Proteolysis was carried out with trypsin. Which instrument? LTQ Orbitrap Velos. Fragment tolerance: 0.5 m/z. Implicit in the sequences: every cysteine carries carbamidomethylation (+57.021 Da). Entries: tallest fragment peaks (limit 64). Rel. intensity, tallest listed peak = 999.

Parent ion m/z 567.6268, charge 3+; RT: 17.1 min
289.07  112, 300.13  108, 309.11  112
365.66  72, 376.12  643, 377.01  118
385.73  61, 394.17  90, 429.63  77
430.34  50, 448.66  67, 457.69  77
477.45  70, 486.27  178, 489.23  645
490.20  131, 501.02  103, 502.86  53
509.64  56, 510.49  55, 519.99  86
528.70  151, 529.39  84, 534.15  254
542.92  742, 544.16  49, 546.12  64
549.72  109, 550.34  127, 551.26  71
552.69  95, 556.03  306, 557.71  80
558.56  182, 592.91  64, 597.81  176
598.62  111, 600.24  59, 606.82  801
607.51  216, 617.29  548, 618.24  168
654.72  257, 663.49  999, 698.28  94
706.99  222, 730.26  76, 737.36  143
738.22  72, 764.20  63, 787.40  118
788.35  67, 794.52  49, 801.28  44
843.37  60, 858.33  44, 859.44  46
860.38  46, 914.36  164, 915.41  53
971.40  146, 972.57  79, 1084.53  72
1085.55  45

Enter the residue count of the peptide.
A total of 16 residues.

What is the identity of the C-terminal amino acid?
Arginine, written R.

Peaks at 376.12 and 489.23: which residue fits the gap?
The residue matching the gap of 113.11 is leucine or isoleucine (L/I), residue mass 113.08.

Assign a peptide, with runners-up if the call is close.
INSARDDAAGLQISNR
Probability correct: 99%

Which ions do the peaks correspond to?
289.07 y2, 309.11 y5²⁺, 365.66 y6²⁺, 376.12 y3, 377.01 y3 isotope, 394.17 y7²⁺, 429.63 y8²⁺, 448.66 b9-H2O²⁺, 457.69 b9²⁺, 486.27 b10²⁺, 489.23 y4, 490.20 y4 isotope, 542.92 b11²⁺, 597.81 b12-H2O²⁺, 600.24 y5-NH3, 606.82 b12²⁺, 617.29 y5, 618.24 y5 isotope, 663.49 b13²⁺, 698.28 b14-NH3²⁺ or b14-H2O²⁺, 706.99 b14²⁺, 730.26 y6, 737.36 y14²⁺, 787.40 y7, 788.35 y7 isotope, 794.52 y15²⁺, 843.37 b8, 858.33 y8, 914.36 b9, 915.41 b9 isotope, 971.40 b10, 972.57 b10 isotope, 1084.53 b11, 1085.55 b11 isotope

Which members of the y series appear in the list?
y2, y3, y4, y5, y6, y7, y8, y14 and y15.

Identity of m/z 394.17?
The ion at m/z 394.17 is y7²⁺, corresponding to the last 7 residues (GLQISNR), charge 2+.

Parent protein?
Flagellin B (flaB, P0C6C4), residues 38 to 53.

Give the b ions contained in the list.
b8, b9, b10, b11, b12, b13 and b14.